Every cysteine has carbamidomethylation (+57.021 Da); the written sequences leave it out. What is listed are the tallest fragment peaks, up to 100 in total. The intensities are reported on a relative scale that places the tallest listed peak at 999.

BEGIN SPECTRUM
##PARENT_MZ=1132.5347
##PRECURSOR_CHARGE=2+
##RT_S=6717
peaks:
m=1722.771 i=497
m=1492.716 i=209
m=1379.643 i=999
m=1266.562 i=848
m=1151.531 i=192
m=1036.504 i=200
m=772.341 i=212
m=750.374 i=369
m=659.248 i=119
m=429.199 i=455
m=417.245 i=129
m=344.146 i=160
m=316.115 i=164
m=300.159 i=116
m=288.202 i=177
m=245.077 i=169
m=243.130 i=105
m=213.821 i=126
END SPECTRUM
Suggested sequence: IADEIDDILDDNTAAFDELR (99%)
Mass error: +2.5 ppm | Cleavages seen: 11 of 19 | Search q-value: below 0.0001 | Measured neutral mass: 2263.055 Da | Order not shown by the fragments: I1-D3, N12-A14, A15-D17, L19-R20
Identified fragments: 1379.643: y12; 1266.562: y11; 1722.771: y15; 429.199: b4; 750.374: y6; 772.341: b7; 1492.716: y13; 1036.504: y9; 1151.531: y10; 288.202: y2; 245.077: int DE; 316.115: int ADE; 344.146: int IDD; 417.245: y3; 300.159: b3

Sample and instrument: The analysed material came from Microbacterium sp. Recorded for this sample: strain: HG3. Proteolytic enzyme: trypsin. For these measurements the instrument was Q Exactive HF.